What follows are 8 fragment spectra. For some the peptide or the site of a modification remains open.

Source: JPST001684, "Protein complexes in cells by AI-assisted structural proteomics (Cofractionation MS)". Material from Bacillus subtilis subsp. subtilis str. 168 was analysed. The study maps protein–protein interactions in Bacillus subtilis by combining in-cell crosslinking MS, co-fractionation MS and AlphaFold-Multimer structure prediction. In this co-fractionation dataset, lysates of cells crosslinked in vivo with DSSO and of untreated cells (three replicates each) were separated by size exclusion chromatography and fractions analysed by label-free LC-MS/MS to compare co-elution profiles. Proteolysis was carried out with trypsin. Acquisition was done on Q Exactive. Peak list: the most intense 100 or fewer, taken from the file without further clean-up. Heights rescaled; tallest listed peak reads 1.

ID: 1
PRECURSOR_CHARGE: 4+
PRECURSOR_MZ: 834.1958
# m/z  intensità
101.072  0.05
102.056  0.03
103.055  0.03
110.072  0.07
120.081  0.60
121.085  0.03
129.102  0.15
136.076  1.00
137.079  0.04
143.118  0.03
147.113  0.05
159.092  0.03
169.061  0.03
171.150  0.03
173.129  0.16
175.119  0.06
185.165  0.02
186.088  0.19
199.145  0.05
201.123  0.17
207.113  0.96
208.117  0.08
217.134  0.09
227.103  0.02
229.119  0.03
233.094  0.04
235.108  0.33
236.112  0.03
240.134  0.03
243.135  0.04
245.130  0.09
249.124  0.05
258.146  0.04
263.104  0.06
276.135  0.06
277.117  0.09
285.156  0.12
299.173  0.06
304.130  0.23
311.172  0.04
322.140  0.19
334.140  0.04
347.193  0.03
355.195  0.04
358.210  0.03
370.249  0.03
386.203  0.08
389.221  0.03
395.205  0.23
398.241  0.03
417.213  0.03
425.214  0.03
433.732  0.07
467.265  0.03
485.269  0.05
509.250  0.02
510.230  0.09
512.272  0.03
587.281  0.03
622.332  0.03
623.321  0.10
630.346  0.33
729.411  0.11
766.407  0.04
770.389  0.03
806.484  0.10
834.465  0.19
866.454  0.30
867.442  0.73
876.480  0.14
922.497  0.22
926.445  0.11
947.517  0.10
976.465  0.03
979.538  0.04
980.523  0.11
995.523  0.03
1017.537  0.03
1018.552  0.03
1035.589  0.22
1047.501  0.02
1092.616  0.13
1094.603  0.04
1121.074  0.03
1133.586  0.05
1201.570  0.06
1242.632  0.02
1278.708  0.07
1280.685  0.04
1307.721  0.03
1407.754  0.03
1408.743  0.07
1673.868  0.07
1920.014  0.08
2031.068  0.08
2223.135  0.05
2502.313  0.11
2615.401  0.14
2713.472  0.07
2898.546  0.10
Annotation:
175.119: y1
395.205: y3
509.250: y4
622.332: y5
866.454: y7
433.732: y7^2+
979.538: y8
1092.616: y9
1278.708: y11
1407.754: y12
1307.721: y22^2+
2713.472: y23
2898.546: y25
235.108: b2
322.140: b3
1121.074: b20^2+
425.214: y7-17^2+
1242.632: y21-17^2+
304.130: b3-18
417.213: b4-18
2223.135: b20-18
207.113: a2
173.129: SL-28 internal
186.088: GQ internal
201.123: SL internal
217.134: PF-28 internal
240.134: SLG-18 internal
243.135: IE internal
245.130: PF internal
258.146: SLG internal
285.156: GQV internal
299.173: LGQ internal
358.210: PFI internal
386.203: SLGQ internal
398.241: LGQV internal
101.072: imm. Q
102.056: imm. E
110.072: imm. H
120.081: imm. F
136.076: imm. Y
121.085: imm. F 13C
137.079: imm. Y 13C
208.117: a2 13C
236.112: b2 13C
Possible peptides:
1) AYSLGQVIEDVKPFIHQESVIIPFLNGYR via the M+1 peak, 0.60
2) AYSLGQVIEDVKPFIHQESVIIPFLN(deam)GYR, 0.25
3) other, 0.15
Organism: Bacillus subtilis

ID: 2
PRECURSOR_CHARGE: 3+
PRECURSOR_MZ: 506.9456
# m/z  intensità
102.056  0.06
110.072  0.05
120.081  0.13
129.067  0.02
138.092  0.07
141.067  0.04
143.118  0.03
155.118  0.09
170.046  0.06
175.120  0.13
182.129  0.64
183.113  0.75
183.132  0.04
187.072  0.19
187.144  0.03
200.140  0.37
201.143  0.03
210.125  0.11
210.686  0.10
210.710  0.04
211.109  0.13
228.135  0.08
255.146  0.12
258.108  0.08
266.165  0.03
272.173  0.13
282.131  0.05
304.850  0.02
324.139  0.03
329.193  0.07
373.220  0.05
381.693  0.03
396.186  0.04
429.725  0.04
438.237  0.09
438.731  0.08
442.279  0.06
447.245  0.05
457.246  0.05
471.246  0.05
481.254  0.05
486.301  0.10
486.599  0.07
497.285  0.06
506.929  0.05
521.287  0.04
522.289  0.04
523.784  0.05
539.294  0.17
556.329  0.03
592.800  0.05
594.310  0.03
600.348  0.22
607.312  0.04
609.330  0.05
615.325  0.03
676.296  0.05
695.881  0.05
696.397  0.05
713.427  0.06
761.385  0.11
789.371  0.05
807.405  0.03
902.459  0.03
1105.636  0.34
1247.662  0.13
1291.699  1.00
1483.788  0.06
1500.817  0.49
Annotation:
175.120: y1
272.173: y2
373.220: y3
486.301: y4
600.348: y5
713.427: y6
1291.699: y12
695.881: y13^2+
228.135: b2
1247.662: b12
255.146: y2-17
609.330: y11-17^2+
210.125: b2-18
211.109: b2-17
676.296: b7-17
789.371: b8-17
902.459: b9-17
200.140: a2
201.143: a2 13C
Possible peptides:
1) QVGEAVSILNLTPR with a sodium ion in place of a proton (+21.982 Da) (unlocalised), 0.90
Organism: Bacillus subtilis

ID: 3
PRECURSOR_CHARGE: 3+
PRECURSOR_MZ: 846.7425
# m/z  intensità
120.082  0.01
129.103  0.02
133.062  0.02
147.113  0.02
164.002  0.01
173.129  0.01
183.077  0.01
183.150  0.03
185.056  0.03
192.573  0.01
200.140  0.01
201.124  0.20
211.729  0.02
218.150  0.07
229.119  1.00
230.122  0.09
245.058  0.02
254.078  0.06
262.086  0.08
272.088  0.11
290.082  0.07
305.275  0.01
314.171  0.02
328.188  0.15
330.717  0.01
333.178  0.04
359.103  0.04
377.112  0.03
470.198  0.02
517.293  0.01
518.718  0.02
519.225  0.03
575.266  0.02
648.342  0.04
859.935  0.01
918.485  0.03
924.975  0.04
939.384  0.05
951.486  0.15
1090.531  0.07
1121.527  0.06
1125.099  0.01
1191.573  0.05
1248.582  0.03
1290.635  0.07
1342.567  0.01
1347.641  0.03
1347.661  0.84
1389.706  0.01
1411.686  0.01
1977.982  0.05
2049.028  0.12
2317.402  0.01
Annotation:
147.113: y1
218.150: y2
333.178: y3
517.293: y5
648.342: y6
918.485: y9
1090.531: y11
1191.573: y12
1290.635: y13
1389.706: y14
1977.982: y19
2049.028: y20
290.082: b2
377.112: b3
939.384: b8
1248.582: b11
1347.661: b12
129.103: y1-18
200.140: y2-18
201.124: y2-17
359.103: b3-18
262.086: a2
229.119: LD internal
230.122: LD internal 13C
Possible peptides:
1) DC(pam)SIAEINPLVVTGDGNVMALDAK plus a sodium ion in place of a proton (+21.982 Da), site not determined, 0.40
2) other, 0.60

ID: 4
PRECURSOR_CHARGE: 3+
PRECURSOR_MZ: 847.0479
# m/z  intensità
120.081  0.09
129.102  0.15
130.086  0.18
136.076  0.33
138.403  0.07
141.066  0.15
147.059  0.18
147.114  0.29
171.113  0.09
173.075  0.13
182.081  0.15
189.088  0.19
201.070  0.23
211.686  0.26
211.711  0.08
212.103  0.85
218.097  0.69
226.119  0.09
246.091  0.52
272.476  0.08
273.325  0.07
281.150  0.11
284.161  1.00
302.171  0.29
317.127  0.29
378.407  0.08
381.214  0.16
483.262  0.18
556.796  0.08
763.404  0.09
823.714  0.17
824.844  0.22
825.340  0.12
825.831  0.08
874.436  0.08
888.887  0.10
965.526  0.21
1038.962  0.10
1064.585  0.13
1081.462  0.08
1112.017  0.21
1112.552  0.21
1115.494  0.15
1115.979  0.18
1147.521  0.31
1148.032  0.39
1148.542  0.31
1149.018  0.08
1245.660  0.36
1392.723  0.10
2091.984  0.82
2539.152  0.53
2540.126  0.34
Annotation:
147.114: y1
381.214: y3
763.404: y7
2091.984: y19
1112.017: y20^2+
1147.521: y21^2+
246.091: b2
317.127: b3
129.102: y1-18
130.086: y1-17
874.436: y8-17
218.097: a2
2539.152: precursor
120.081: imm. F
136.076: imm. Y
1148.032: y21^2+ 13C
1148.542: y21^2+ 13C2
Possible peptides:
1) AC(pam)AMSGYLLGVNPFDQPGVEAYK plus a calcium ion in place of two protons (+37.947 Da), site not determined, 0.40
2) other, 0.60

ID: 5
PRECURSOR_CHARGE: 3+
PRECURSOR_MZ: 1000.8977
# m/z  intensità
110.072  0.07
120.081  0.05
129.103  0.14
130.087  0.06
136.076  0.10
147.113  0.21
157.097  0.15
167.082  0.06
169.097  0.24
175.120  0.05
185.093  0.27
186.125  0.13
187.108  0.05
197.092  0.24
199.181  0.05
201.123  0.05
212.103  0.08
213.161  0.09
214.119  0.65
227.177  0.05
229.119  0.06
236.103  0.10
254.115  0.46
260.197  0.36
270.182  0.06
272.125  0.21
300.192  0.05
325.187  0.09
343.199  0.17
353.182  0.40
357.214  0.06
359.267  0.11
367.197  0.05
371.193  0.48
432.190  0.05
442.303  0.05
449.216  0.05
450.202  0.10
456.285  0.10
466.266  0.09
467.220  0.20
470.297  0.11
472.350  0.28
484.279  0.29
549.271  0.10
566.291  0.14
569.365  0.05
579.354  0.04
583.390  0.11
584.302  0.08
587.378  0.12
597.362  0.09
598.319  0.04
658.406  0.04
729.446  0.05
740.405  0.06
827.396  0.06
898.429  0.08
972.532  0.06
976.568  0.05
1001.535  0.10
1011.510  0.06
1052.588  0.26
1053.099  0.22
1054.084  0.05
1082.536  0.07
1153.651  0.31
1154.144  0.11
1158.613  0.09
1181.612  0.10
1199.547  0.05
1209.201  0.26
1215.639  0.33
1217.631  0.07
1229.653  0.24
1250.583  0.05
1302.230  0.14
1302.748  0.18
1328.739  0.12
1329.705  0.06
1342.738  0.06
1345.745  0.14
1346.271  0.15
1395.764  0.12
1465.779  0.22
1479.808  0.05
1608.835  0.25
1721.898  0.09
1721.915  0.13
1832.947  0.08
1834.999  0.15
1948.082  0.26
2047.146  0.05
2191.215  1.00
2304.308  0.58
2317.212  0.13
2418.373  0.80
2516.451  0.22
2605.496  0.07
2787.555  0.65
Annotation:
147.113: y1
260.197: y2
359.267: y3
472.350: y4
587.378: y5
658.406: y6
729.446: y7
972.532: y9
1158.613: y10
1215.639: y11
1328.739: y12
1465.779: y13
1608.835: y14
1721.915: y15
1834.999: y16
1948.082: y17
2047.146: y18
1052.588: y19^2+
2191.215: y20
2304.308: y21
1209.201: y22^2+
2516.451: y23
1302.230: y24^2+
1345.745: y25^2+
2787.555: y26
214.119: b2
584.302: b6
129.103: y1-18
130.087: y1-17
569.365: y5-18
197.092: b2-17
467.220: b5-18
566.291: b6-18
186.125: a2
157.097: GV internal
167.082: PS-18 internal
169.097: SV-18 internal
185.093: PS internal
187.108: SV internal
199.181: IL-28 internal
201.123: LS internal
212.103: NP internal
213.161: VI internal
227.177: IL internal
229.119: DL internal
254.115: PSS-18 internal
270.182: GVL internal
272.125: PSS internal
300.192: SVI internal
357.214: LSGV internal
371.193: PSSV internal
484.279: PSSVI internal
597.362: PSSVIL internal
110.072: imm. H
Possible peptides:
1) VNPSSVILSGVLLLE(me)HLGWNEAADLVIK, 0.75
2) other, 0.25

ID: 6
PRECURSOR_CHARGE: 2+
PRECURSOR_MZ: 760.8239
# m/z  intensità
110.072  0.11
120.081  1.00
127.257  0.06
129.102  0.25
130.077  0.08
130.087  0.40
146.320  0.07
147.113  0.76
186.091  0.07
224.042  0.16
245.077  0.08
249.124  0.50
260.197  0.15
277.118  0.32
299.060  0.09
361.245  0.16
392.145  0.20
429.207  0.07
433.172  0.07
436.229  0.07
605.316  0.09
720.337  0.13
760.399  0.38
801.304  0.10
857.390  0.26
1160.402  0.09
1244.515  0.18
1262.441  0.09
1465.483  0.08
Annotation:
147.113: y1
260.197: y2
361.245: y3
605.316: y5
720.337: y6
429.207: y7^2+
1244.515: y10
277.118: b2
392.145: b3
801.304: b6
1160.402: b9
129.102: y1-18
130.087: y1-17
249.124: a2
245.077: ED internal
110.072: imm. H
120.081: imm. F
Possible peptides:
1) FEDE(me)EHDEDTIK, 0.45
2) FEDEE(me)HDEDTIK, 0.45
The doubt is over which residue is modified.
Organism: Bacillus subtilis

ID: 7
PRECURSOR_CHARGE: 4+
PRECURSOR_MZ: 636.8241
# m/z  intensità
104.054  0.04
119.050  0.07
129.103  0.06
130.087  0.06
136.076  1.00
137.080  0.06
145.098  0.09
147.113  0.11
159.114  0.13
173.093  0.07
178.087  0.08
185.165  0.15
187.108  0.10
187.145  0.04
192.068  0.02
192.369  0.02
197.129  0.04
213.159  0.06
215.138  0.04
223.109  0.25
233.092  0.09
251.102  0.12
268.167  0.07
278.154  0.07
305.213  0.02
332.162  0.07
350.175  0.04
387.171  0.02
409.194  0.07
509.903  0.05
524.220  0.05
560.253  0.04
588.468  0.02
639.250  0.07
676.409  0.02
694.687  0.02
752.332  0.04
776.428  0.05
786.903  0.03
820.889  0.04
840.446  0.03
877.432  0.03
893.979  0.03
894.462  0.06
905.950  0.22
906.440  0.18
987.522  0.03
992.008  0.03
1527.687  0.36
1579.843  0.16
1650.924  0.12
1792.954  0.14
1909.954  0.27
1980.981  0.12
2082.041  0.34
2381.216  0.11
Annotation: none made
Possible peptides: no reliable match

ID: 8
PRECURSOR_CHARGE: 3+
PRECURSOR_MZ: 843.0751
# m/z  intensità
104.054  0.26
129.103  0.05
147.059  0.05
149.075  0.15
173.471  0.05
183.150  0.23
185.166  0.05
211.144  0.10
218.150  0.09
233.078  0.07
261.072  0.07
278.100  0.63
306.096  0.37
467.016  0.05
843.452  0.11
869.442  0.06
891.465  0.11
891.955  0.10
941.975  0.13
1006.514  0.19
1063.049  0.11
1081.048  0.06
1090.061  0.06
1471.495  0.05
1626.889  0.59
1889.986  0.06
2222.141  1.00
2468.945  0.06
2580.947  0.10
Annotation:
218.150: y2
869.442: y8
891.465: y17^2+
941.975: y18^2+
1006.514: y19^2+
1063.049: y20^2+
2222.141: y21
306.096: b2
129.103: y1-18
278.100: a2
183.150: PI-28 internal
211.144: PI internal
104.054: imm. M
Possible peptides:
1) MC(pam)PIETPEGPNIGLINSLSSYAK plus a sodium ion in place of a proton (+21.982 Da), site not determined, 0.40
2) other, 0.60